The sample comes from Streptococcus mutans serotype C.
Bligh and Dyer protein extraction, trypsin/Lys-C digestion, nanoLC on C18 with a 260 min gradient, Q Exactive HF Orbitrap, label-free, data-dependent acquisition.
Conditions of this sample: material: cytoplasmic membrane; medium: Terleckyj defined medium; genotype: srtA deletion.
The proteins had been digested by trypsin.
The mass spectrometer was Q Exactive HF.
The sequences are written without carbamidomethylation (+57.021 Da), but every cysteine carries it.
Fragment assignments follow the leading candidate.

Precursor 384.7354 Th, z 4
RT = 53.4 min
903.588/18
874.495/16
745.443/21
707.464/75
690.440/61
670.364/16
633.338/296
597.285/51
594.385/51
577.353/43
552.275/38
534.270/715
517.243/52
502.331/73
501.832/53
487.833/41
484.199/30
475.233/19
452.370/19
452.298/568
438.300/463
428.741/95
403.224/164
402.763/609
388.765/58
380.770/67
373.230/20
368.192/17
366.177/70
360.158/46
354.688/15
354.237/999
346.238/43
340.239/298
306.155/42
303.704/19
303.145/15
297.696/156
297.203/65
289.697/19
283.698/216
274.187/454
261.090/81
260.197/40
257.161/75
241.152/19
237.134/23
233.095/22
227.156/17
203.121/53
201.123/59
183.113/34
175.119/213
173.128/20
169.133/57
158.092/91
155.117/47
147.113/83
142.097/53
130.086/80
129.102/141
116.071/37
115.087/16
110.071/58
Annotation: 175.119 [y(1)] | 274.187 [y(2)] | 534.270 [y(4)] | 633.338 [y(5)] | 241.152 [b(4)++] | 594.385 [b(5)] | 297.696 [b(5)++] | 707.464 [b(6)] | 354.237 [b(6)++] | 402.763 [b(7)++] | 903.588 [b(8)] | 452.298 [b(8)++] | 501.832 [b(9)++] | 158.092 [y(1)-NH3] | 257.161 [y(2)-NH3] | 517.243 [y(4)-NH3] | 577.353 [b(5)-NH3] | 690.440 [b(6)-NH3] | 233.095 [ME-CO internal] | 261.090 [ME internal] | 360.158 [VME internal]
Best match: RRPAILPVVMEVR (firm, 99%)
Calculated mass: 1534.9130 Da; Bonds covered: 8 of 12; Protein match: Ribonuclease J (rnj, A0AAX1K353); Residues: 542-554; Protein's organism: Streptococcus mutans